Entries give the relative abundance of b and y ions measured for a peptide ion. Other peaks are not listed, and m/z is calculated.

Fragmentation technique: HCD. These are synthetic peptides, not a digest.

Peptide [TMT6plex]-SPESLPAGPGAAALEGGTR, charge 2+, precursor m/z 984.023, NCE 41
175.12; 35.01 (y1),
276.17; 4.00 (y2),
317.20; 99.02 (b1),
333.19; 6.00 (y3),
390.21; 70.02 (y4),
414.26; 2.00 (b2),
423.23; 17.00 (y9(2+)),
519.25; 10.00 (y5),
543.30; 62.99 (b3),
630.33; 100.00 (b4),
632.34; 8.00 (y6),
703.37; 11.00 (y7),
743.41; 42.99 (b5),
774.41; 12.00 (y8),
840.47; 5.00 (b6),
845.45; 7.00 (y9),
902.47; 7.00 (y10),
911.50; 13.00 (b7),
968.53; 14.00 (b8),
999.52; 21.00 (y11),
1056.54; 23.00 (y12),
1122.60; 1.00 (b10),
1127.58; 14.00 (y13),
1224.63; 87.99 (y14),
1264.67; 2.00 (b12),
1337.72; 9.00 (y15),
1424.75; 14.00 (y16),
1553.79; 2.00 (y17),
1650.84; 14.00 (y18)

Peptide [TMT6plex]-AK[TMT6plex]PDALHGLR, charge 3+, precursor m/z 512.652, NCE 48
175.12; 50.00 (y1),
241.65; 4.25 (y4(2+)),
288.20; 4.25 (y2),
301.21; 24.46 (b1),
329.74; 8.51 (b2(2+)),
345.22; 14.89 (y3),
435.78; 100.00 (b4(2+)),
471.29; 38.31 (b5(2+)),
482.28; 11.70 (y4),
527.84; 21.28 (b6(2+)),
595.37; 5.32 (y5),
596.37; 3.19 (b7(2+)),
618.37; 2.13 (y9(2+)),
658.47; 5.32 (b2),
666.40; 44.68 (y6),
781.43; 2.13 (y7),
870.54; 10.64 (b4),
878.48; 14.89 (y8),
941.58; 3.19 (b5)

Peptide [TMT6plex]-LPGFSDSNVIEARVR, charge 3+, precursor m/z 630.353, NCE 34
175.12; 23.01 (y1),
251.17; 27.02 (y4(2+)),
274.19; 4.00 (y2),
315.69; 2.00 (y5(2+)),
343.25; 74.00 (b1),
372.23; 7.00 (y6(2+)),
421.76; 5.00 (y7(2+)),
430.29; 1.00 (y3),
440.31; 1.00 (b2),
478.79; 4.00 (y8(2+)),
497.33; 11.01 (b3),
501.33; 8.01 (y4),
522.30; 80.03 (y9(2+)),
579.81; 3.00 (y10(2+)),
623.33; 4.00 (y11(2+)),
644.40; 14.01 (b4),
696.87; 2.00 (y12(2+)),
725.38; 6.00 (y13(2+)),
731.43; 5.00 (b5),
743.45; 13.00 (y6),
773.90; 100.00 (y14(2+)),
808.44; 6.00 (b13(2+)),
842.52; 2.00 (y7),
846.46; 20.01 (b6),
857.97; 7.00 (b14(2+)),
933.49; 4.00 (b7),
1043.60; 2.00 (y9),
1047.53; 10.00 (b8),
1146.60; 2.00 (b9)

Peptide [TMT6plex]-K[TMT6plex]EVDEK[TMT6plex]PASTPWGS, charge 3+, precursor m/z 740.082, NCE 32
106.05; 5.09 (y1),
163.07; 10.17 (y2),
294.22; 5.09 (b1(2+)),
349.15; 27.13 (y3),
358.74; 27.13 (b2(2+)),
408.27; 10.17 (b3(2+)),
446.20; 100.00 (y4),
465.79; 66.10 (b4(2+)),
530.31; 16.95 (b5(2+)),
547.25; 10.17 (y5),
587.43; 8.47 (b1),
708.94; 91.56 (b6(2+)),
716.47; 6.78 (b2),
757.46; 6.78 (b7(2+)),
792.98; 32.20 (b8(2+)),
802.37; 8.47 (y8),
815.54; 5.09 (b3),
836.50; 55.96 (b9(2+)),
887.02; 84.77 (b10(2+)),
930.57; 25.43 (b4),
1028.59; 5.09 (b12(2+)),
1059.61; 8.47 (b5),
1159.63; 1.70 (y9),
1288.67; 3.39 (y10)

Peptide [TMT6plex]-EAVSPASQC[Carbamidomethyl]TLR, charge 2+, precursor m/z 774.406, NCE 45
175.12; 83.01 (y1),
288.20; 13.00 (y2),
359.21; 100.00 (b1),
389.25; 5.00 (y3),
430.25; 81.01 (b2),
529.32; 48.00 (b3),
549.28; 6.00 (y4),
616.35; 58.01 (b4),
677.34; 2.00 (y5),
764.37; 3.00 (y6),
784.44; 12.00 (b6),
835.41; 3.00 (y7),
871.47; 6.00 (b7),
932.46; 10.00 (y8),
1019.49; 5.00 (y9),
1118.56; 2.00 (y10),
1189.60; 4.00 (y11)

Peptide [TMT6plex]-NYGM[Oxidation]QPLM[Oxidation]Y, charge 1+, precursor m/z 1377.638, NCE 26
329.12; 4.00 (y2),
507.28; 16.00 (b2),
539.25; 18.99 (y4),
564.30; 8.00 (b3),
667.31; 3.00 (y5),
711.33; 22.00 (b4),
839.39; 100.00 (b5),
871.37; 3.00 (y7),
936.44; 5.00 (b6),
1034.43; 8.00 (y8),
1049.53; 35.01 (b7),
1196.56; 28.00 (b8)

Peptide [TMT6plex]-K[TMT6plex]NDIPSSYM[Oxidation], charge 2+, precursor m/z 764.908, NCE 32
166.05; 19.75 (y1),
329.12; 10.53 (y2),
416.15; 2.63 (y3),
465.29; 31.59 (b4(2+)),
503.18; 1.32 (y4),
513.82; 13.16 (b5(2+)),
557.34; 18.43 (b6(2+)),
587.43; 5.27 (b1),
600.23; 22.38 (y5),
600.85; 35.54 (b7(2+)),
682.38; 17.11 (b8(2+)),
701.47; 3.95 (b2),
713.32; 5.27 (y6),
816.50; 100.00 (b3),
929.58; 46.08 (b4),
1026.63; 1.32 (b5),
1113.67; 6.58 (b6),
1200.70; 7.90 (b7),
1363.76; 2.63 (b8)

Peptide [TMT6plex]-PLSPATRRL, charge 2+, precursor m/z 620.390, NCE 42
288.20; 29.54 (y2),
440.31; 59.08 (b2),
444.30; 11.36 (y3),
476.79; 25.00 (b7(2+)),
527.34; 77.29 (b3),
554.84; 100.00 (b8(2+)),
695.43; 25.00 (b5),
713.44; 18.18 (y6),
796.48; 15.91 (b6),
913.56; 11.36 (y8),
952.58; 22.73 (b7)

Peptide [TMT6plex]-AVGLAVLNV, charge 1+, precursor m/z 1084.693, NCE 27
232.13; 1.00 (y2),
301.21; 11.00 (b1),
345.21; 2.00 (y3),
400.28; 28.00 (b2),
457.30; 12.00 (b3),
570.38; 36.01 (b4),
641.42; 68.99 (b5),
685.42; 2.00 (y7),
740.49; 100.00 (b6),
784.49; 3.00 (y8),
853.57; 64.99 (b7),
967.61; 28.00 (b8)

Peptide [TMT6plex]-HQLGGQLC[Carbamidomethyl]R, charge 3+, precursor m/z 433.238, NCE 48
175.12; 31.01 (y1),
184.12; 33.01 (b1(2+)),
248.15; 15.00 (b2(2+)),
335.15; 15.00 (y2),
367.23; 100.00 (b1),
448.23; 10.00 (y3),
495.29; 18.99 (b2),
576.29; 2.00 (y4),
608.37; 1.00 (b3),
633.31; 5.00 (y5),
665.39; 1.00 (b4),
690.34; 15.00 (y6),
803.42; 2.00 (y7)